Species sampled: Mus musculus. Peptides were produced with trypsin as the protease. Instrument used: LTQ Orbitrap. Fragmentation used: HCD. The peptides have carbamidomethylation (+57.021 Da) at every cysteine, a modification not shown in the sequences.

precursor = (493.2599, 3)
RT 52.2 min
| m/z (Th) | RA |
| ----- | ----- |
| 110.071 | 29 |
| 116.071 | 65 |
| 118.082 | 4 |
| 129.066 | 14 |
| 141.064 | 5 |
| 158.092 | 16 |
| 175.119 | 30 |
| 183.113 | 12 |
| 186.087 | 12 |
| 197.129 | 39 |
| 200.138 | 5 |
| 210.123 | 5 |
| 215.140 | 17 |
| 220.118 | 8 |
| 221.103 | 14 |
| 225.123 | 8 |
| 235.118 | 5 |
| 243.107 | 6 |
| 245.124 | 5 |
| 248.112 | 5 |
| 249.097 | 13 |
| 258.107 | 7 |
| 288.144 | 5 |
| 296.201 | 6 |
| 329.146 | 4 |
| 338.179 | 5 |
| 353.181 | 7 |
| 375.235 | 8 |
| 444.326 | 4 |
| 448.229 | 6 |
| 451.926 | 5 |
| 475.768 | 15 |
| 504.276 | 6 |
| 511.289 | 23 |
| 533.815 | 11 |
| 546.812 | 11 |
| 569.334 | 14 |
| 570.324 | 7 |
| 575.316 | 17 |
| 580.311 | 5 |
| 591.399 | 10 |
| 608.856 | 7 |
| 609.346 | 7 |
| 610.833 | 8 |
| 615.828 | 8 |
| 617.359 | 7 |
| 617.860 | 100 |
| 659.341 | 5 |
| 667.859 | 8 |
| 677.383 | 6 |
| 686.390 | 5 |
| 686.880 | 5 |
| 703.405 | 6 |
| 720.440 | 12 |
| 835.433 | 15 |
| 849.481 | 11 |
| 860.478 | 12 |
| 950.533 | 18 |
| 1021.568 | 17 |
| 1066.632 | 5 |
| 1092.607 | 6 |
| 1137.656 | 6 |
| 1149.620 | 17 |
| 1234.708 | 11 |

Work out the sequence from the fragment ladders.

Precursor record: m/z 493.2599 | charge 3+ | neutral mass 1476.758 Da.

y series, read from the C-terminus, starting from water plus a proton (19.018):
y1 175.119: +156.101 = R
y? 444.326: +269.207 = an unresolved gap
y? 591.399: +147.073 = F
y? 720.440: +129.041 = E
y? 849.481: +129.041 = E
y? 950.533: +101.052 = T
y? 1021.568: +71.035 = A
y? 1092.607: +71.039 = A
y? 1149.620: +57.013 = G
How far from the last y ion to MH+? 328.15 = an unresolved gap

b ladder as read from the N-terminus, with a proton (1.007) as the base:
b2 258.107: +257.100 = maybe A + W, or C(+57.02) + P, or E + Q; order not shown
b3 329.146: +71.039 = A

Combined: [gap 257.100]AGAATEEF[gap 269.207]R. These steps give only the mass of each gap.

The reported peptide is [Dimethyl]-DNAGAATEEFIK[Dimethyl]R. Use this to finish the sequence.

- [Dimethyl]-DN: calculated 257.101, observed 257.100
- IK[Dimethyl]: calculated 269.210, observed 269.207
Calculated mass 1476.757 Da; observed 1476.758 Da.

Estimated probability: 0.90
Explained peaks:
116.07 → a1
158.09 → y1-NH3
175.12 → y1
243.11 → internal NAG
258.11 → b2
296.20 → y4^2+
329.15 → b3
444.33 → y3
475.77 → y7^2+
511.29 → y8^2+
546.81 → y9^2+
575.32 → y10^2+
591.40 → y4
610.83 → y11^2+
659.34 → y12-NH3^2+
667.86 → y12^2+
703.41 → y5-NH3
720.44 → y5
849.48 → y6
950.53 → y7
1021.57 → y8
1092.61 → y9
1149.62 → y10